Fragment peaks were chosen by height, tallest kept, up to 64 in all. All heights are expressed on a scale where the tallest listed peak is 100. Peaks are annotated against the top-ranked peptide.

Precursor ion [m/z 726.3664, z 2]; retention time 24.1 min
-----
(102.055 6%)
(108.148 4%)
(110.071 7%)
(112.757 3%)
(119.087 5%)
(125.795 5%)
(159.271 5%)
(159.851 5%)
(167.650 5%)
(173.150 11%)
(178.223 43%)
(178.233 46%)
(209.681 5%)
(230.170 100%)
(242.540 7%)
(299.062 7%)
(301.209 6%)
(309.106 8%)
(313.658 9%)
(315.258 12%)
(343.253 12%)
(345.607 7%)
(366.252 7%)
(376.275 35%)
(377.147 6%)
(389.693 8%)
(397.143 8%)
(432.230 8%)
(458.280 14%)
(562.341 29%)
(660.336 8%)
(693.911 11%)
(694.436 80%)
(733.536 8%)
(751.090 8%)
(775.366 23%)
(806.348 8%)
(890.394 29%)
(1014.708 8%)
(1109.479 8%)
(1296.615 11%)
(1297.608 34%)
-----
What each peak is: 376.28 -> y1 +K[+229.1629]; 562.34 -> y3 +GE; 1109.48 -> y8; 343.25 -> b1 +[+229.1629]-I; 458.28 -> b2 +D; 660.34 -> b4 +SD; 775.37 -> b5 +D; 890.39 -> b6 +D; 315.26 -> a1; 102.06 -> immonium E; 230.17 -> intact tag
Peptide: [+229.1629]-IDSDDDGEK[+229.1629]
Posterior probability: 0.99
Elemental formula: C54[13C]8H100N12[15N]2O25
Calculated monoisotopic mass: 1450.7193 Da
Matched intensity: 41%
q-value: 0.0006
Species: Rattus norvegicus

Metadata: The sample analysed here came from Rattus norvegicus. Proteins were digested with trypsin. The mass spectrometer used was Q Exactive, with HCD as the fragmentation method.